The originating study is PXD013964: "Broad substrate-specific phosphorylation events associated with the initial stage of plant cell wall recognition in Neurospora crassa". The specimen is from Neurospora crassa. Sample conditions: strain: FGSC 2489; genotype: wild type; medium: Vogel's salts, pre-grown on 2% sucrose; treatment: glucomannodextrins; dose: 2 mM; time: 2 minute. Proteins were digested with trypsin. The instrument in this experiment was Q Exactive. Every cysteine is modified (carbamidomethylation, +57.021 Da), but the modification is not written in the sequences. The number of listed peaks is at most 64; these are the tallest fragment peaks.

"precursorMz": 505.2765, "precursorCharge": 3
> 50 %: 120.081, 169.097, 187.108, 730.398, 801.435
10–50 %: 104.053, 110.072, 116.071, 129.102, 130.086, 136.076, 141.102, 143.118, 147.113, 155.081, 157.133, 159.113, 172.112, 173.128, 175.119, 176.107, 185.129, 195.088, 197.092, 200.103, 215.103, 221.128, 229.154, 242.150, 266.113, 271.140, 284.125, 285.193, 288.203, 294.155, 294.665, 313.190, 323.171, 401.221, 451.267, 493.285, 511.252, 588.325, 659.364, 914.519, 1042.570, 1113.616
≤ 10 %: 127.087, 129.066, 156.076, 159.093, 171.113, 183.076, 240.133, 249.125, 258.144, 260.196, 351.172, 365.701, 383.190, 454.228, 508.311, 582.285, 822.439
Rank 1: E(me)ASVAGAIAAAHYIR (0.90)
Molecular formula: C67H108N20O20
Calculated mass: 1512.8049 Da
Error: +1.8 ppm
Explained intensity: 56%
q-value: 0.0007
From protein: Fructose-bisphosphate aldolase (fba, P53444)
Residues whose order the peaks leave open: E1-A2, S3-V4
Fragment ions:
175.119  y1
288.203  y2
451.267  y3
588.325  y4
294.665  y4++
659.364  y5
730.398  y6
365.701  y6++
801.435  y7
401.221  y7++
914.519  y8
493.285  y9++
1042.570  y10
1113.616  y11
215.103  b2
197.092  b2-H2O
284.125  b3-H2O
383.190  b4-H2O
454.228  b5-H2O
511.252  b6-H2O
582.285  b7-H2O
116.071  a1
187.108  a2
129.066  AG internal
143.118  VA-CO internal
157.133  AI-CO internal
171.113  VA internal
185.129  AI internal
200.103  AGA internal
240.133  ASV-H2O internal
242.150  GAI internal
258.144  ASV internal
110.072  Imm-H
136.076  Imm-Y